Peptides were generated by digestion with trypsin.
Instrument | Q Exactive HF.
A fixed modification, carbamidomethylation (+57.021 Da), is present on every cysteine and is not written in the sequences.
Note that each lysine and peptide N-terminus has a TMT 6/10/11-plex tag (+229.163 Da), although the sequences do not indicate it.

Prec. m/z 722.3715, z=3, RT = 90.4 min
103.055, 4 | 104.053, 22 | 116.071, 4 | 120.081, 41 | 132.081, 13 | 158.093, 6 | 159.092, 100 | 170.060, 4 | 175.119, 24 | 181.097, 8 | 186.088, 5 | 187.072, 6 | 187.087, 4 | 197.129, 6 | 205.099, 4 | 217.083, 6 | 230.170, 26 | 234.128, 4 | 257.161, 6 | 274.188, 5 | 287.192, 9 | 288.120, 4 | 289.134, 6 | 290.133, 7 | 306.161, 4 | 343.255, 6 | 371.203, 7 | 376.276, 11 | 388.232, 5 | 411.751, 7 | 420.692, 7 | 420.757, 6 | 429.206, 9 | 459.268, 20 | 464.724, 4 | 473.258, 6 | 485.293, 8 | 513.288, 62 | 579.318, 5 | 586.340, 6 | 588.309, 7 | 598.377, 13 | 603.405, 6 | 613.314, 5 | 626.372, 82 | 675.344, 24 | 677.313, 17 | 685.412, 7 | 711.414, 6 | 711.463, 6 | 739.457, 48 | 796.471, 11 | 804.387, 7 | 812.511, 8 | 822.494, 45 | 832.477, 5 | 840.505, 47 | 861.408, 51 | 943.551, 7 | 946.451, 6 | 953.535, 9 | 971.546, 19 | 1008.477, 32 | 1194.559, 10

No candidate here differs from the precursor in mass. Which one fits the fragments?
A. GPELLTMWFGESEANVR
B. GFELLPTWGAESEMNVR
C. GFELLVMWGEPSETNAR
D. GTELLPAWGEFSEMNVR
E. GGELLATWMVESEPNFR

The answer is A.

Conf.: firm, 99%
Peaks accounted for: 104.053 = imm(M); 120.081 = imm(F); 158.093 = y1-NH3; 159.092 = imm(W); 175.119 = y1; 186.088 = internal-AN; 187.072 = internal-GE; 205.099 = internal-FG; 217.083 = internal-ES; 230.170 = intact tag; 257.161 = y2-NH3; 274.188 = y2; 287.192 = b1; 288.120 = internal-SEA; 371.203 = y3-NH3; 388.232 = y3; 459.268 = y4; 485.293 = a3; 513.288 = b3; 588.309 = y5; 598.377 = a4; 626.372 = b4; 675.344 = y6; 711.463 = a5; 739.457 = b5; 804.387 = y7; 812.511 = a6; 822.494 = b6-H2O; 840.505 = b6; 861.408 = y8; 943.551 = a7; 953.535 = b7-H2O; 971.546 = b7; 1008.477 = y9; 1194.559 = y10